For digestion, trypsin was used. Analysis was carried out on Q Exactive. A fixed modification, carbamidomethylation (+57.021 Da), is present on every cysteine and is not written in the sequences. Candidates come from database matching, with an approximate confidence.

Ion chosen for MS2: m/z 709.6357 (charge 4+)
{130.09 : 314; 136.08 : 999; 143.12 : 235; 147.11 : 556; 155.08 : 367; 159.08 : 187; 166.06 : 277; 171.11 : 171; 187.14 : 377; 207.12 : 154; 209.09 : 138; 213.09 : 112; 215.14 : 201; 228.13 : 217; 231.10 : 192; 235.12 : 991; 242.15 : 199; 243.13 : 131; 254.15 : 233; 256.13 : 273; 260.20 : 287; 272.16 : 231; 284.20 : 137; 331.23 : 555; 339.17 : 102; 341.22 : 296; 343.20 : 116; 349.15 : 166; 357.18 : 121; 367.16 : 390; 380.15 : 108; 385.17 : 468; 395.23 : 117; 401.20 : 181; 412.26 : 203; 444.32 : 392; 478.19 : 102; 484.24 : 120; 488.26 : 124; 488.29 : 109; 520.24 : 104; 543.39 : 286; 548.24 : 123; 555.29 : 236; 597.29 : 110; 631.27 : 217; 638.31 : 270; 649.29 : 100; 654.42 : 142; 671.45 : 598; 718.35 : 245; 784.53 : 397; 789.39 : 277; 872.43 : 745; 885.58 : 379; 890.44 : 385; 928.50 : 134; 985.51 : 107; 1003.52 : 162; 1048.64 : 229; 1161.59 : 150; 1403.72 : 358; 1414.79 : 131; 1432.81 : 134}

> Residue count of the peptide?
The peptide is 27 residues long.

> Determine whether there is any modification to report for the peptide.
No modifications to list.

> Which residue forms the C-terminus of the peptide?
That is lysine (K).

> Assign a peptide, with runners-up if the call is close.
PHPGVTEATITGLEPGTEYTIQVIAIK 0.99

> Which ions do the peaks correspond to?
  130.09 y1-17
  136.08 Imm-Y
  143.12 int. GL-28
  147.11 y1
  155.08 int. PG
  159.08 int. TG
  171.11 int. GL
  187.14 int. TI-28
  207.12 a2
  213.09 int. TE-18
  215.14 int. TI
  228.13 int. QV
  231.10 int. TE
  235.12 b2
  242.15 int. IQ
  243.13 int. LE
  254.15 int. PGV
  256.13 int. PGT
  260.20 y2
  272.16 int. ITG
  284.20 int. VIA
  331.23 y3
  341.22 int. IQV
  343.20 int. TIQ
  385.17 int. EPGT
  401.20 int. VTEA
  412.26 int. QVIA
  444.32 y4
  484.24 int. PGVTE
  488.26 b5
  543.39 y5
  548.24 int. PGTEY
  649.29 int. PGTEYT
  654.42 y6-17
  671.45 y6
  718.35 b7
  784.53 y7
  789.39 b8
  872.43 b9-18
  885.58 y8
  890.44 b9
  985.51 b10-18
  1003.52 b10
  1048.64 y9
  1161.59 b12
  1403.72 b14
  1414.79 y13-18
  1432.81 y13

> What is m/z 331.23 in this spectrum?
The signal at m/z 331.23 corresponds to y3, namely the last 3 residues (AIK), charge 1+.

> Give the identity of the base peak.
mz=136.08; ion=Imm-Y; description=the immonium ion of tyrosine